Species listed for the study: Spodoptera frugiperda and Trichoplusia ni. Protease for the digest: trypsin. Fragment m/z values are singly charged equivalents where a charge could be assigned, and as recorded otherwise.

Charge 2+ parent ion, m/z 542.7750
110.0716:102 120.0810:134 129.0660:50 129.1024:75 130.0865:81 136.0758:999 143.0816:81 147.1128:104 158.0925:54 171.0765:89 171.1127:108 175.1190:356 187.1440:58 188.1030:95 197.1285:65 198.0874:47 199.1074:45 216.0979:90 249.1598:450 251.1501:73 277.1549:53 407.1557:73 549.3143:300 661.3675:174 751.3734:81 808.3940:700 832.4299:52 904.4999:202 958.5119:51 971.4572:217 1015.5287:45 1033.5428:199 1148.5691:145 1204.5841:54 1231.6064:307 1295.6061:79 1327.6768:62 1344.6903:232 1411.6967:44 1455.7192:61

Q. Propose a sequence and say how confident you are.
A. LYGSDFQVR
Match confidence: almost certain, 99%
Runners-up: none

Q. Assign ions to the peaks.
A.
120.0810 immonium F
136.0758 immonium Y
158.0925 y1-NH3
175.1190 y1
249.1598 a2
277.1549 b2
407.1557 internal-GSDF
549.3143 y4
751.3734 y6
808.3940 y7
971.4572 y8

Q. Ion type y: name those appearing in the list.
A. y1, y4, y6, y7 and y8.